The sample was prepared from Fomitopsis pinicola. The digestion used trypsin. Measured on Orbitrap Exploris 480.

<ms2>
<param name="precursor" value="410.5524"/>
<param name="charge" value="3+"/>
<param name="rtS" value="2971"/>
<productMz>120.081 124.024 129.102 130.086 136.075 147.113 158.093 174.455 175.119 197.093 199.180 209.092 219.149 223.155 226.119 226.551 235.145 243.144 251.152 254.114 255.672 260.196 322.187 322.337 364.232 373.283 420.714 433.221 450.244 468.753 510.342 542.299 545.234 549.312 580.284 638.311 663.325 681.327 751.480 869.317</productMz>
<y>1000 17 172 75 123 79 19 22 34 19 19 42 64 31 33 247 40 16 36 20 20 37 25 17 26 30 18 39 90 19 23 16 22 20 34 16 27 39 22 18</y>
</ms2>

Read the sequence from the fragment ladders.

The precursor, m/z 410.5524 with charge state 3+, has neutral mass 1228.635 Da.

y series, C-terminal end first, starting from the mass of water plus a proton (19.018):
y1 175.119: +156.101 = R
y2 322.187: +147.068 = F
y3 450.244: +128.057 = Q
y4 549.312: +99.068 = V
Delta (MH+ - last y): 680.33 = a gap that this step does not resolve

Take a proton (1.007) as the start and read the b series from the N-terminus:
b(n) 433.221: +432.214 = a gap that this step does not resolve
b(n) 580.284: +147.063 = F
b(n) 681.327: +101.043 = T

Combined: <432.214>FTVQFR. These steps give only the mass of each gap.

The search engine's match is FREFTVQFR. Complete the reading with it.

FRE weighs 432.212, for the gap of 432.214.
The whole peptide comes to 1228.635 Da, against 1228.635 measured.

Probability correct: 0.99
What each peak is: imm(F) = 120.08, y1-NH3 = 158.09, y1 = 175.12, y2 = 322.19, b3 = 433.22, y3 = 450.24, y4 = 549.31, b4 = 580.28, b5-H2O = 663.33, b5 = 681.33